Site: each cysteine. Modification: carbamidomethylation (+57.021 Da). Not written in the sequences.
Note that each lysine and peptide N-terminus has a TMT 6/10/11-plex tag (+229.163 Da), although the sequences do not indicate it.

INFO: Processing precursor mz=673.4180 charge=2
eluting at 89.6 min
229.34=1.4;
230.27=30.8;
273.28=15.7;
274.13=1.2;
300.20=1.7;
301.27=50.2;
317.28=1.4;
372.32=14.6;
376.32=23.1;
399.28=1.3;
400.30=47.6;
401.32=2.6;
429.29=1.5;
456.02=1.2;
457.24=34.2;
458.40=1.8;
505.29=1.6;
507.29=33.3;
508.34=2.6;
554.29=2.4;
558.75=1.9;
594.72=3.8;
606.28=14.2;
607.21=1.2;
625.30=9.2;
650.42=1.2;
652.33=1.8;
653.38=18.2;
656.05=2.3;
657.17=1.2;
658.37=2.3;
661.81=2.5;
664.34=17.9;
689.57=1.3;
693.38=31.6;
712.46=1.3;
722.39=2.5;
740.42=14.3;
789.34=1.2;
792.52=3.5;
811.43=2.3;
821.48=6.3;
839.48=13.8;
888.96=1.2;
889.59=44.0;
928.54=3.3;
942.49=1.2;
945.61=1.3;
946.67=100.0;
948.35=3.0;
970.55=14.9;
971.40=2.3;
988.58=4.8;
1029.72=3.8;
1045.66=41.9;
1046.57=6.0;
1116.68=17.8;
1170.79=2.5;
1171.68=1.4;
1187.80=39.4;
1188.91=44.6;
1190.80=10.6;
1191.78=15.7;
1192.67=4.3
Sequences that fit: {"AVGPVSVMK": 0.99}
Mods: only the fixed ones | Explained intensity: 72% | Bond coverage: 8 of 8 | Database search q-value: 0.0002
What each peak is:
- y7, 946.67
- b1, 301.27
- b2, 400.30
- y6, 889.59
- y8, 1045.66
- b3, 457.24
- y2, 507.29
- y4, 693.38
- y1, 376.32
- b5, 653.38
- p-H2O++, 664.34
- a1, 273.28
- b8, 970.55
- a2, 372.32
- b6, 740.42
- y3, 606.28
- b7, 839.48
- b7-H2O, 821.48
- y8 iso1, 1046.57
- y5, 792.52
- y7-H2O, 928.54
- b2 iso1, 401.32
- y2 iso1, 508.34
- b6-H2O, 722.39
- b4, 554.29
- a7, 811.43
- b8 iso1, 971.40
- b3 iso1, 458.40
- a3, 429.29
- y3 iso1, 607.21

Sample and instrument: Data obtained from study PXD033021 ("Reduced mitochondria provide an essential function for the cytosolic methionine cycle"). The analysed material came from Paratrimastix pyriformis. The sample: material: cells; tmt channels: differential centrifugation subcellular fractions (LOPIT). Enzyme: trypsin. For these measurements the instrument was Orbitrap Fusion and fragmentation was done by CID. MS2 resolution: low (0.5 m/z tolerance).